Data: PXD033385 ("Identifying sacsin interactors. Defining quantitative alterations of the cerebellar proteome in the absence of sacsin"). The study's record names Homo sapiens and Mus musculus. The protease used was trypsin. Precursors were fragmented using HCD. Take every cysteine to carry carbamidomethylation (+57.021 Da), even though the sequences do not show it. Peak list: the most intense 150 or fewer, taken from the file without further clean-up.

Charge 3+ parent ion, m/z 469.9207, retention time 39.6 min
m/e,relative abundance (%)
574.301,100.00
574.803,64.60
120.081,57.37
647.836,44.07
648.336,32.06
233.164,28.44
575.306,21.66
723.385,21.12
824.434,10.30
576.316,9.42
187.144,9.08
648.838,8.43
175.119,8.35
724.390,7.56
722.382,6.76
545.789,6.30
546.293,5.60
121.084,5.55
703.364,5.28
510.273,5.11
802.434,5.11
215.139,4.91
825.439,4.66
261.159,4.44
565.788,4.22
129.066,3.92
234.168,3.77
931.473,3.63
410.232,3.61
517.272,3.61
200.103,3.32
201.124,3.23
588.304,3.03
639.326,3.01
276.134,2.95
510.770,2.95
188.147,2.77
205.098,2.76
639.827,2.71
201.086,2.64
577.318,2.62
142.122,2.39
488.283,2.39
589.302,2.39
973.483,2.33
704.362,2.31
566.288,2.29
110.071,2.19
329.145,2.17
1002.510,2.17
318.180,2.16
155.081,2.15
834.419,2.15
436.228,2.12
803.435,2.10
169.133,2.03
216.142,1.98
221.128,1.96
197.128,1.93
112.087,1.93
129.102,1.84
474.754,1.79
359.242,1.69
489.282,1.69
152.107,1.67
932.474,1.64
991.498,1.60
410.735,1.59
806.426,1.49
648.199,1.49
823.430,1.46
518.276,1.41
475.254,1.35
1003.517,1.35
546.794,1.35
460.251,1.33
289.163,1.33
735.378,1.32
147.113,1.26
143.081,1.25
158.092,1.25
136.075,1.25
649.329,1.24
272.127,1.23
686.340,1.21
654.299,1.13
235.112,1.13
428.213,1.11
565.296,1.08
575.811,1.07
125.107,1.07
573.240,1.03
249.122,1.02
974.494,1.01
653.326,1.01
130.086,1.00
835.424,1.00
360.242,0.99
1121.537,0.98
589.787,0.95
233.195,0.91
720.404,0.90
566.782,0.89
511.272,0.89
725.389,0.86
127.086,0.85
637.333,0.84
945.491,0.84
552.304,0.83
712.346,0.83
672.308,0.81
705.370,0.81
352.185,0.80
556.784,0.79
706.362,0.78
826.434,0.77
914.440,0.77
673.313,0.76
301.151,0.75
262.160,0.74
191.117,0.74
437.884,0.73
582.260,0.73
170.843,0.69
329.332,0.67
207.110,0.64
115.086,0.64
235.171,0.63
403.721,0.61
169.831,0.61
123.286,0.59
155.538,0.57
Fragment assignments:
* 175.119 = y1 +R
* 289.163 = y2 +N
* 436.228 = y3 +F
* 410.232 = y6^2 +VQR
* 474.754 = y7^2 +E
* 510.273 = y8^2 +A
* 545.789 = y9^2 +A
* 574.301 = y10^2 +G
* 647.836 = y11^2 +F
* 261.159 = b2 +LF
* 318.180 = b3 +G
* 460.251 = b5 +AA
* 158.092 = y1-NH3
* 703.364 = y5-NH3
* 352.185 = y5-NH3^2
* 802.434 = y6-NH3
* 931.473 = y7-NH3
* 1002.510 = y8-NH3
* 565.296 = y10-H2O^2
* 565.788 = y10-NH3^2
* 639.326 = y11-NH3^2
* 233.164 = a2
* 115.086 = internal-AA-CO
* 129.066 = internal-GA
* 143.081 = internal-AA
* 200.103 = internal-GAA
* 201.086 = internal-AE
* 205.098 = internal-FG
* 276.134 = internal-FGA
* 329.145 = internal-GAAE
* 428.213 = internal-AEVQ
* 112.087 = imm. R-NH3
* 120.081 = imm. F
* 121.084 = imm. F iso1
* 234.168 = a2 iso1
* 235.171 = a2 iso2
* 262.160 = b2 iso1
* 410.735 = y6^2 iso1
* 475.254 = y7^2 iso1
* 510.770 = y8^2 iso1
* 511.272 = y8^2 iso2
* 546.293 = y9^2 iso1
* 546.794 = y9^2 iso2
* 566.288 = y10-NH3^2 iso1
* 574.803 = y10^2 iso1
* 575.306 = y10^2 iso2
* 575.811 = y10^2 iso3
* 639.827 = y11-NH3^2 iso1
* 648.336 = y11^2 iso1
* 648.838 = y11^2 iso2
* 704.362 = y5-NH3 iso1
* 705.370 = y5-NH3 iso2
* 803.435 = y6-NH3 iso1
* 932.474 = y7-NH3 iso1
* 1003.517 = y8-NH3 iso1
Candidate sequences:
1. LFGAAEVQRFNR 99%
PTMs: none | Calculated monoisotopic mass: 1406.7419 Da | Precursor error: -1.1 ppm | Matched intensity: 74% | Bond coverage: 9 of 11 | Observed mass: 1406.740 Da | Order not fixed by the main ion series: V7-R9
Looks chimeric with: LTFSEAIR, 2+, precursor 468.76. Ions: b2 215.139, y3 359.242, y4 488.283, y6 722.382, y7 823.430